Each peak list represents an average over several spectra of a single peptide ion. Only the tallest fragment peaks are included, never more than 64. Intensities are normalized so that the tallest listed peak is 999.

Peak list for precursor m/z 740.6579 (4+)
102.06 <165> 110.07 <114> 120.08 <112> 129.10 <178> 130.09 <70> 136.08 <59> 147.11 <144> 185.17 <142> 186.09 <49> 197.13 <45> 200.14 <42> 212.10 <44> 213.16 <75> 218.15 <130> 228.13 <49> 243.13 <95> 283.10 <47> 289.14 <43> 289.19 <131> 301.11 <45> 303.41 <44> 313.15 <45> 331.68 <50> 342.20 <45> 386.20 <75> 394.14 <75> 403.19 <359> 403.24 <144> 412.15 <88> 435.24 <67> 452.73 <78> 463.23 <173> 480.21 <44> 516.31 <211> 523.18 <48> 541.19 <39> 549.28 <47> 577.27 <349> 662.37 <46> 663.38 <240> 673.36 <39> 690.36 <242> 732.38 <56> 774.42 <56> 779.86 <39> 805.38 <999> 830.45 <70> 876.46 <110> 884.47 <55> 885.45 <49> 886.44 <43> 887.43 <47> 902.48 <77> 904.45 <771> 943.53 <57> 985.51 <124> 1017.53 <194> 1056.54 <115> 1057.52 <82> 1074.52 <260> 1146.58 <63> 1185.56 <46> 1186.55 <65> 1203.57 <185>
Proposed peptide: IVEIYGPESSGKTTLTLQVIAAAQREGK 0.60; or something unlisted 0.40
Fragment annotation:
147.11  y1
830.45  y8
943.53  y9
213.16  b2
342.20  b3
129.10  y1-H2O
130.09  y1-NH3
1057.52  b10-H2O
185.17  a2
102.06  Imm-E
136.08  Imm-Y

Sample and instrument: Sample from Escherichia coli. Fragmented by HCD.